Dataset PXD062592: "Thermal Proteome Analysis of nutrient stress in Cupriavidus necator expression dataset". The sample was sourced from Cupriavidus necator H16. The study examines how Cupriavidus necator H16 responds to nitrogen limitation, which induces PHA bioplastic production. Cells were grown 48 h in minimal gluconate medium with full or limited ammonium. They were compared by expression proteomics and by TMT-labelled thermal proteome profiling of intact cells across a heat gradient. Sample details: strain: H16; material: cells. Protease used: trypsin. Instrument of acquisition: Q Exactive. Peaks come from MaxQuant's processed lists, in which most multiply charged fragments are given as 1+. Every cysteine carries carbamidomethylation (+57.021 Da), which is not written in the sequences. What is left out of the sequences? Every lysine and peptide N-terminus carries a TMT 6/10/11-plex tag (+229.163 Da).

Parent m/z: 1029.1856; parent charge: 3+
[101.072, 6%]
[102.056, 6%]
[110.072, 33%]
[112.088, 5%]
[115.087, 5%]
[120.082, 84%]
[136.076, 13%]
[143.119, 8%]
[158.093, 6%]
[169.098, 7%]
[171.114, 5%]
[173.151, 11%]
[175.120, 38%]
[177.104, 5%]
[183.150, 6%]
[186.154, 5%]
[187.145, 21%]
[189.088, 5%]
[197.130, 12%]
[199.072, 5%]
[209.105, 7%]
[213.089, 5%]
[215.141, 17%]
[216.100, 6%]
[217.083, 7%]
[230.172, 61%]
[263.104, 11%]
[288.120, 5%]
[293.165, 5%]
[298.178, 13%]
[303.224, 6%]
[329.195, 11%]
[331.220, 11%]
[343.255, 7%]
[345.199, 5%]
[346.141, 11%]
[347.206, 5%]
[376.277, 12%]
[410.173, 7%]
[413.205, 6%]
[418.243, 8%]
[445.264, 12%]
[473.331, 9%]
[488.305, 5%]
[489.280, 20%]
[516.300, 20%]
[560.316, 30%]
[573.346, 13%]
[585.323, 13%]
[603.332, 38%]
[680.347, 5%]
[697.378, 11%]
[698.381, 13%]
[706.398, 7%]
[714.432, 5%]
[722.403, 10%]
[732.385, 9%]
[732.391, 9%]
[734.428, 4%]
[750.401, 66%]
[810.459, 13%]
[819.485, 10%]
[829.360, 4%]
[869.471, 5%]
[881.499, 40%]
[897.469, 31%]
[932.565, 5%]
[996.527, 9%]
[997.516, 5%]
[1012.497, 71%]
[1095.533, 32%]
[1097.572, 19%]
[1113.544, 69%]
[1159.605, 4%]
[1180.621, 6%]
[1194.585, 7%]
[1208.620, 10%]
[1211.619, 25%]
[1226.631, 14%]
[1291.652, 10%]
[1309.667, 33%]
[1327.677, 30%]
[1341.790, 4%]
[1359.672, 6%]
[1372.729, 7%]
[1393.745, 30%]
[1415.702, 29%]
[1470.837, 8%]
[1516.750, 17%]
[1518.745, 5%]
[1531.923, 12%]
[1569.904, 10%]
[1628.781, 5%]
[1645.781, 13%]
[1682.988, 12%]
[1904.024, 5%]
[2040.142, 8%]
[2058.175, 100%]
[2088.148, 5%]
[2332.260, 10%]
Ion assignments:
* 102.056 = E immonium
* 110.072 = H immonium
* 112.088 = R-NH3 immonium
* 120.082 = F immonium
* 158.093 = y1-NH3+
* 175.120 = y1+
* 187.145 = int(TL-CO)
* 189.088 = int(DT-CO)
* 197.130 = int(TL-H2O)
* 199.072 = int(DT-H2O)
* 209.105 = int(HA)
* 215.141 = int(TL)
* 216.100 = int(NT)
* 217.083 = int(DT)
* 230.172 = cleaved tag
* 263.104 = int(FD)
* 288.120 = int(ETG)
* 303.224 = a1+
* 329.195 = y3-H2O+
* 331.220 = b1+
* 347.206 = y3+
* 410.173 = int(FFD)
* 418.243 = y4+
* 445.264 = b2+
* 488.305 = a3+
* 489.280 = y5+
* 516.300 = b3+
* 560.316 = y6+
* 585.323 = b4-H2O+
* 603.332 = b4+
* 680.347 = y7-NH3+
* 697.378 = y7+
* 722.403 = a5+
* 732.385 = b5-H2O+
* 750.401 = b5+
* 810.459 = y8+
* 869.471 = a6+
* 881.499 = y9+
* 897.469 = b6+
* 996.527 = y10+
* 1012.497 = b7+
* 1095.533 = b8-H2O+
* 1097.572 = y11+
* 1113.544 = b8+
* 1194.585 = y12-NH3+
* 1208.620 = b9-H2O+
* 1211.619 = y12+
* 1226.631 = b9+
* 1309.667 = b10-H2O+
* 1327.677 = b10+
* 1415.702 = y14+
* 1516.750 = y15+
* 1628.781 = y16-NH3+
Best match: TNASFFDTLTLETGFNTDAIHAAATAR
Estimated confidence: 0.99
Calculated mass: 3084.5355 Da
Precursor error: -0.2 ppm
Matched intensity: 69%
From protein: Glycine dehydrogenase (decarboxylating) (gcvP, Q0K5P3)
Protein positions: 396-422
Order not fixed by the main ion series: L11-E12, G14-F15, T25-A26